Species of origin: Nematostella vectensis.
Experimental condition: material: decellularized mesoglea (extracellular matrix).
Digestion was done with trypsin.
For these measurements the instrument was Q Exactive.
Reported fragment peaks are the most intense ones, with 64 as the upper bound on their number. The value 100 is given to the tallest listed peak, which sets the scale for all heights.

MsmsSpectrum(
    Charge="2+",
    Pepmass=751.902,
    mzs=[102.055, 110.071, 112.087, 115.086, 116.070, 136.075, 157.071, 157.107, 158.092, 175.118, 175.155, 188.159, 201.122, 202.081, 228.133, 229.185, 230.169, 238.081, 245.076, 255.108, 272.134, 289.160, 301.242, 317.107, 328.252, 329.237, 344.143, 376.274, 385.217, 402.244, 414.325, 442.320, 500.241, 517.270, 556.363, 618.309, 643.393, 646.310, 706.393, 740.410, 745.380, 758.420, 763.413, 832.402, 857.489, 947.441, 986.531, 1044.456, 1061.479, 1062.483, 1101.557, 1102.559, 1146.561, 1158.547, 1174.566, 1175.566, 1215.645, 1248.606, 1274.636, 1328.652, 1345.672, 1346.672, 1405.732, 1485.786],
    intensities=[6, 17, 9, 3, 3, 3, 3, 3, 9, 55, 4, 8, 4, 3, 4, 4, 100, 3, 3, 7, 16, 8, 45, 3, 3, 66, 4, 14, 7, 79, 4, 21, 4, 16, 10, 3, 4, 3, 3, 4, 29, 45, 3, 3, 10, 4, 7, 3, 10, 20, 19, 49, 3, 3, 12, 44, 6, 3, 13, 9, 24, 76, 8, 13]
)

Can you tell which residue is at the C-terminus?
Arginine, symbol R.

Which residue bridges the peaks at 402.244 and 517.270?
The distance between the peaks is 115.026, which fits the residue mass of aspartate (D), 115.027.

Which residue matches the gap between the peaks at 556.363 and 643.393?
The spacing comes out at 87.030. That corresponds to serine (S), residue mass 87.032.

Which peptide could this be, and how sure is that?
{"(tmt)-VINSDVEDLNR": "99%"}

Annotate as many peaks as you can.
[(230.169, "whole tag"), (402.244, "y3"), (329.237, "b1"), (175.118, "y1"), (301.242, "a1"), (758.420, "b5"), (745.380, "y6"), (442.320, "b2"), (1101.557, "b8"), (272.134, "y2-NH3"), (517.270, "y4"), (1174.566, "y10"), (556.363, "b3"), (857.489, "b6"), (1061.479, "y9"), (112.087, "imm. R-NH3"), (158.092, "y1-NH3"), (289.160, "y2"), (385.217, "y3-NH3"), (986.531, "b7"), (102.055, "imm. E"), (947.441, "y8"), (414.325, "a2"), (344.143, "int(DVE)"), (500.241, "y4-NH3"), (643.393, "b4"), (740.410, "b5-H2O"), (228.133, "int(IN)"), (157.107, "y1-H2O"), (245.076, "int(ED)"), (646.310, "y5"), (202.081, "int(NS)"), (1044.456, "y9-NH3"), (317.107, "int(NSD)")]

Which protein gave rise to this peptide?
Mutator-like transposase domain-containing protein (NEMVEDRAFT_v1g245240, A7SH47), residues 388 to 398.